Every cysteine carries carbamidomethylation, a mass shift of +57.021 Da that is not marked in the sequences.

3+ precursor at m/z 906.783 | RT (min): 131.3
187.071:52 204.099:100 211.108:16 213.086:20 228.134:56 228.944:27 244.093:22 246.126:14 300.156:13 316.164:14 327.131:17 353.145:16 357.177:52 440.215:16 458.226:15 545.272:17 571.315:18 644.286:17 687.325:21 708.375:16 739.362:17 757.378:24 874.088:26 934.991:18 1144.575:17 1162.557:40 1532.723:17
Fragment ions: 204.099: y2 +NA; 687.325: y7; 228.134: b2 +IN; 357.177: b3 +E; 458.226: b4 +T; 571.315: b5 +L; 757.378: b7 +AD; 187.071: y2-17; 300.156: y3-17; 211.108: b2-17; 440.215: b4-18; 739.362: b7-18; 213.086: internal PD; 244.093: internal NE; 316.164: internal PAF; 327.131: internal PDN
Best candidate: INETLADIPAFIAAHPDNQPDTGLNA
Reliability: 0.90
Could also be: none
Modifications: none
Calculated mass: 2717.3297 Da
Share of listed intensity explained: 68%
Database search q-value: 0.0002
Protein's organism: Caenorhabditis elegans

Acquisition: Taxonomy: Caenorhabditis elegans. Sample details: material: whole animals, neuronal proteins labelled by TurboID; genotype: pan-neuronal pkc-1(A160E) gain of function; pan-neuronal TurboID; time: young adult; extract: streptavidin-enriched proteins, total peptides. The digest was prepared with trypsin. The mass spectrometer used was Q Exactive HF, with HCD as the fragmentation method.